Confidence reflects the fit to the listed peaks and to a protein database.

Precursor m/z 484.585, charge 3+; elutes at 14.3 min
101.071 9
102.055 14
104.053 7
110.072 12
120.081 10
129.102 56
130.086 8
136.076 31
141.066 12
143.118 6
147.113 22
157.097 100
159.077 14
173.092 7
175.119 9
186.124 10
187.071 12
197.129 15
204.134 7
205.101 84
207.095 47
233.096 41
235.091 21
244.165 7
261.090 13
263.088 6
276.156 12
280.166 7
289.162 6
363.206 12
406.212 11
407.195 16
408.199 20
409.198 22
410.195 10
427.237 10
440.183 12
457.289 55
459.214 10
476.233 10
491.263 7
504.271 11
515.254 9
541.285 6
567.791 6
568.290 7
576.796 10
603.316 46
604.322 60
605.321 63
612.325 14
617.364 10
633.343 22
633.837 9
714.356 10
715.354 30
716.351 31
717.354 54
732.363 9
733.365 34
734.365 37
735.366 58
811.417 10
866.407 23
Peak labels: 147.113: y1 +K, 204.134: y2 +G, 504.271: y5 +N[+0.9840]GK, 617.364: y6 +L, 576.796: y10 2+, 633.343: y11 2+ +L, 187.071: b2 +GE, 129.102: y1-H2O, 130.086: y1-NH3, 186.124: y2-H2O, 567.791: y10-H2O 2+, 568.290: y10-NH3 2+, 409.198: b7-H2O 2+, 159.077: a2, 102.055: imm. E, 136.076: imm. Y
Suggested sequence: GELEDYKLN[+0.9840]GKGK (65%) or anything else (35%)

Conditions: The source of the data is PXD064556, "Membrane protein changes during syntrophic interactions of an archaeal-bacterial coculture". Species in the dataset: Nitratidesulfovibrio vulgaris str. Hildenborough and Methanococcus maripaludis S2. Recorded for this sample: treatment: monoculture; material: whole cells; medium: CCMA medium, anaerobic, 37 °C; time: stationary phase. Digestion enzyme: trypsin. Fragmentation: HCD; instrument: Orbitrap Exploris 480.